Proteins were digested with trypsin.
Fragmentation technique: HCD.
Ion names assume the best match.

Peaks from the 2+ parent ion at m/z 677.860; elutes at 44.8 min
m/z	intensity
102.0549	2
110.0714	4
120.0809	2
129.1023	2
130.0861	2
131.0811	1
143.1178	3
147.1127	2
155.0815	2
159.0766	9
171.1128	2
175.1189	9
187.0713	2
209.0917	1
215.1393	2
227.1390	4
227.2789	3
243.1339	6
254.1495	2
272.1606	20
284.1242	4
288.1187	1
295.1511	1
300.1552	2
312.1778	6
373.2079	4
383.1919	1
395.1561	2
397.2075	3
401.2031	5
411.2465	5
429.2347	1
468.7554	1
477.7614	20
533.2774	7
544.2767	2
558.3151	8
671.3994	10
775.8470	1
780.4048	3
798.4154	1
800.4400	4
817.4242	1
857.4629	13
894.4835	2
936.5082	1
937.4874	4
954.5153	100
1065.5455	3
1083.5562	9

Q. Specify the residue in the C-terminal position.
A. Arginine, i.e. R.

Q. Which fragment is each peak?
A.
* 102.0549 = imm. E
* 110.0714 = imm. H
* 120.0809 = imm. F
* 131.0811 = a(2)
* 143.1178 = int(GL-CO)
* 155.0815 = int(PG)
* 159.0766 = b(2)
* 171.1128 = int(GL)
* 175.1189 = y(1)
* 187.0713 = int(GE)
* 215.1393 = int(LE-CO)
* 243.1339 = int(LE)
* 254.1495 = b(3)-H2O
* 272.1606 = b(3)
* 284.1242 = int(EPG)
* 295.1511 = y(2)-NH3
* 300.1552 = int(GLE)
* 312.1778 = y(2)
* 373.2079 = a(4)
* 383.1919 = b(4)-H2O
* 397.2075 = int(GLEP)
* 401.2031 = b(4)
* 411.2465 = y(3)
* 429.2347 = y(7) 2+
* 468.7554 = y(8)-H2O 2+
* 477.7614 = y(8) 2+
* 533.2774 = y(9)-H2O 2+
* 544.2767 = int(PGELF)
* 558.3151 = y(4)
* 671.3994 = y(5)
* 800.4400 = y(6)
* 857.4629 = y(7)
* 936.5082 = y(8)-H2O
* 937.4874 = y(8)-NH3
* 954.5153 = y(8)
* 1065.5455 = y(9)-H2O
* 1083.5562 = y(9)

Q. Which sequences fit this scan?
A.
* TGLEPGELFVHR	confident, 99%

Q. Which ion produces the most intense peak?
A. m/z 954.5153: y(8), the last 8 residues (PGELFVHR), charge 1+.

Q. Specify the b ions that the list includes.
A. b2, b3 and b4.

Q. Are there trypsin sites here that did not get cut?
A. It has none.

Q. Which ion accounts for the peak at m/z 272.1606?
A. Ion: b(3). m/z: 272.1606. Corresponds to the first 3 residues (TGL), charge 1+.